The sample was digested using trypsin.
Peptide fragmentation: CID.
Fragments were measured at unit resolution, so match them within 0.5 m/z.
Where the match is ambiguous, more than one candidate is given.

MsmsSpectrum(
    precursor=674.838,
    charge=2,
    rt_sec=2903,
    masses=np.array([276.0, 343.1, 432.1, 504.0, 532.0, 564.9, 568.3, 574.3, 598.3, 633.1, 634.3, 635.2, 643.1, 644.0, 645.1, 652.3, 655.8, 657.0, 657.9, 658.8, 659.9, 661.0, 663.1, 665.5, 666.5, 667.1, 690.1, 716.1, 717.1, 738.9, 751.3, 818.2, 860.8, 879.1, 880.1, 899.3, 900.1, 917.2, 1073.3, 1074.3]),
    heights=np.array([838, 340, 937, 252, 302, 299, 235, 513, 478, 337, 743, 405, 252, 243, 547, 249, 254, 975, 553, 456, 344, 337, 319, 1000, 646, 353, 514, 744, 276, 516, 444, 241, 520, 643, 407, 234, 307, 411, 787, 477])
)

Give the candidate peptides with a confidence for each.
* ELNLYANVRPC[+57.0215] | near certain

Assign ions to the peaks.
276.0 -> y2 | 432.1 -> y3 | 645.1 -> y5 | 716.1 -> y6 | 879.1 -> y7 | 633.1 -> b5 | 818.2 -> b7 | 917.2 -> b8 | 1073.3 -> b9 | 899.3 -> b8-H2O | 665.5 -> parent-H2O 2+ | 717.1 -> y6 isotope | 880.1 -> y7 isotope | 1074.3 -> b9 isotope

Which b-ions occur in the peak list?
b5, b7, b8 and b9.